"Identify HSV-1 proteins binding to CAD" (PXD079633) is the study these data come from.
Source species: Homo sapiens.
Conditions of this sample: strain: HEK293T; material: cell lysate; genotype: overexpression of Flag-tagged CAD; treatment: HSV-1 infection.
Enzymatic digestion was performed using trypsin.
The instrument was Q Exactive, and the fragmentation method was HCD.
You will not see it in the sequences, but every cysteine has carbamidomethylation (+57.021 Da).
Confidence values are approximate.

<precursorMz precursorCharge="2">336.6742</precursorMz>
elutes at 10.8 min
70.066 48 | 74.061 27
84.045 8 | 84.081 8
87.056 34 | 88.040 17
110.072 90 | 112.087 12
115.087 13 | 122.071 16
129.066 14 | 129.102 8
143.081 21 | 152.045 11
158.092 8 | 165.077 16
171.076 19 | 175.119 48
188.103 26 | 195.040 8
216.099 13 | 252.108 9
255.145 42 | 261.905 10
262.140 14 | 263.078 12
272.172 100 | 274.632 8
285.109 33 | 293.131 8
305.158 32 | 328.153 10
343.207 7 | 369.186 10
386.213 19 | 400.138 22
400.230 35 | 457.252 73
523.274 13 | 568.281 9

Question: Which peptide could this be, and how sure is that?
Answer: NTGGAPR
Posterior probability: 99%

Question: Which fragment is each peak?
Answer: 272.172 (y2), 457.252 (y5), 70.066 (P immonium), 175.119 (y1), 255.145 (y2-17), 400.230 (y4), 87.056 (a1), 74.061 (T immonium), 188.103 (a2), 129.066 (int GA), 216.099 (b2), 112.087 (R-17 immonium), 158.092 (y1-17), 343.207 (y3)

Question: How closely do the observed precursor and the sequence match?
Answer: The theoretical value, m/z 336.6748, yields a relative error of -1.8 ppm.

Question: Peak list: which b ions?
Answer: b2.